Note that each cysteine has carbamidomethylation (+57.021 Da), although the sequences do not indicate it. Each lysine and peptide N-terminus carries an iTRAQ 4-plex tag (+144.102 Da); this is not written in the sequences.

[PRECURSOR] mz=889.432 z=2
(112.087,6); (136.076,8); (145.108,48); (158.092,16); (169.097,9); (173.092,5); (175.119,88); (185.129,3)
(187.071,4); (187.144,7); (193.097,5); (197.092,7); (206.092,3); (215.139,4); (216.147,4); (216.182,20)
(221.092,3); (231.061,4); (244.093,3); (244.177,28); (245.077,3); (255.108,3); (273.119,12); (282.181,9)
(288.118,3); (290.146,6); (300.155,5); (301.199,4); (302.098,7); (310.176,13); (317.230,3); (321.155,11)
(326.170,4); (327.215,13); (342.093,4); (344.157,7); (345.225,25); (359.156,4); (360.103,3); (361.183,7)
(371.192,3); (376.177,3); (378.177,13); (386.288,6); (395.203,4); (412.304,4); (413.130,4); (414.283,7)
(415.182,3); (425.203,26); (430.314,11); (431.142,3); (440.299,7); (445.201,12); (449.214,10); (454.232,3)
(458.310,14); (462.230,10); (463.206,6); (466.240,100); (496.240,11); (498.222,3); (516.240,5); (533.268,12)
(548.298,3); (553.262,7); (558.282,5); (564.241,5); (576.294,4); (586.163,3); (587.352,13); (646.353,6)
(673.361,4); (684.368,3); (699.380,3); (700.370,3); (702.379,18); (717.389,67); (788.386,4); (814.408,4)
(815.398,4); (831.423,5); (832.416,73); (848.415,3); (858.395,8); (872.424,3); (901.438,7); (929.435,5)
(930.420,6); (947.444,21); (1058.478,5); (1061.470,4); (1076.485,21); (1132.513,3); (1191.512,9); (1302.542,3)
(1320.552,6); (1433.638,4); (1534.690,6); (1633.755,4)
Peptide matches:
* VTLEDEN(deam)DALATADR - 0.99
Mods: deamidation on N7 | Calculated mass: 1776.8499 Da | Bonds covered: 14 of 14 | Stretches of unproven order: none
Fragment matches: y1 = 175.12, y2 = 290.15, y3 = 361.18, y4 = 462.23, y5 = 533.27, y6 = 646.35, y7 = 717.39, y8 = 832.42, y9 = 947.44, y10 = 1076.49, y11 = 1191.51, y12 = 1320.55, y13 = 1433.64, y14 = 1534.69, b1 = 244.18, b2 = 345.23, b3 = 458.31, b4 = 587.35, b5 = 702.38, b6 = 831.42, b8 = 1061.47, b9 = 1132.51, y1-NH3 = 158.09, y2-NH3 = 273.12, y3-NH3 = 344.16, y4-NH3 = 445.20, y5-NH3 = 516.24, y7-H2O = 699.38, y8-H2O = 814.41, y9-NH3 = 930.42, y10-H2O = 1058.48, y12-H2O = 1302.54, b2-H2O = 327.22, b3-H2O = 440.30, b5-H2O = 684.37, a1 = 216.18, a2 = 317.23, a3 = 430.31, internal AT = 173.09, internal AL = 185.13, internal DA = 187.07, internal TL-CO = 187.14, internal TL = 215.14, internal N(deam)D = 231.06, internal ED = 245.08, internal TAD = 288.12, internal DAL = 300.16, internal N(deam)DA = 302.10, internal DEN(deam)-H2O = 342.09, internal ATAD = 359.16, internal DEN(deam) = 360.10, internal DALA = 371.19, internal N(deam)DAL = 415.18, internal EN(deam)DA = 431.14, immonium R-NH3 = 112.09, whole tag = 145.11

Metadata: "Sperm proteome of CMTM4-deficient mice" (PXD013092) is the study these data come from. Material from Mus musculus was analysed. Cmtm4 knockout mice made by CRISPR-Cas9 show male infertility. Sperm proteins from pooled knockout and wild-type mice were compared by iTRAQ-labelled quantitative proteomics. Conditions of this sample: material: sperm; itraq mix: Cmtm4 knockout and wild type. Proteins were subjected to digestion with trypsin. Source instrument: Q Exactive.